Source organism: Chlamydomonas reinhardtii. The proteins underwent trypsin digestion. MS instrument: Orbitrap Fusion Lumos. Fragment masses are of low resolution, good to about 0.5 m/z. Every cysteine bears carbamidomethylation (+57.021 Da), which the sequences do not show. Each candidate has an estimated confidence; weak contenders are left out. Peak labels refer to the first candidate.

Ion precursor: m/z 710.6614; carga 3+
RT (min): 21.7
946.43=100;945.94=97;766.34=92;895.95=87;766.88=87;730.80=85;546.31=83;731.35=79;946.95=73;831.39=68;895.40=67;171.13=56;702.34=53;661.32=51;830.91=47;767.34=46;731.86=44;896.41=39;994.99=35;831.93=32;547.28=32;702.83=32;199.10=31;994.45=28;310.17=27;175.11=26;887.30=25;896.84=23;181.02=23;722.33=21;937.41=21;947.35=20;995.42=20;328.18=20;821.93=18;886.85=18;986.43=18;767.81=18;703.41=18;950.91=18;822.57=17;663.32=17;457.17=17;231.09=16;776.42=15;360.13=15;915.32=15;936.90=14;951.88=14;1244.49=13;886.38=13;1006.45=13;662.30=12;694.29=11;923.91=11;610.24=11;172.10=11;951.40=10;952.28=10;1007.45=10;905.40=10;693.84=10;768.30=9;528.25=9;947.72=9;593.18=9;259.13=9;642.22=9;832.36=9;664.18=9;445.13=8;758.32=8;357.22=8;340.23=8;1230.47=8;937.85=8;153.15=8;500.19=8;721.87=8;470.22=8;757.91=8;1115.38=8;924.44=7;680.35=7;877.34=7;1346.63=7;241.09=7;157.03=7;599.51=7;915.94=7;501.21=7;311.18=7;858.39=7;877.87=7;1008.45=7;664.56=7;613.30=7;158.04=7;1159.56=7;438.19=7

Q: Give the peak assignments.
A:
175.11 y1
445.13 y4
546.31 y5
661.32 y6
776.42 y7
905.40 y8
1006.45 y9
610.24 y11^2+
702.34 y13^2+
730.80 y14^2+
766.34 y15^2+
830.91 y16^2+
895.40 y17^2+
945.94 y18^2+
994.45 y19^2+
470.22 b5
599.51 b6
613.30 b13^2+
157.03 y1-H2O
357.22 y3-NH3
528.25 y5-H2O
758.32 y7-H2O
721.87 y14-H2O^2+
547.28 y5 isotope
662.30 y6 isotope
1007.45 y9 isotope

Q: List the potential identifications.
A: AAPTEEAGPSGRTEDDTAQAR [99%]

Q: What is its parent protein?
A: Uncharacterized protein (CHLRE_08g368500v5, A8J450), residues 4 to 24.

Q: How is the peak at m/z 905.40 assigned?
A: The peak at m/z 905.40 is y8: the last 8 residues (EDDTAQAR), charge 1+.

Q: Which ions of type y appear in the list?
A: y1, y4, y5, y6, y7, y8, y9, y11, y13, y14, y15, y16, y17, y18 and y19.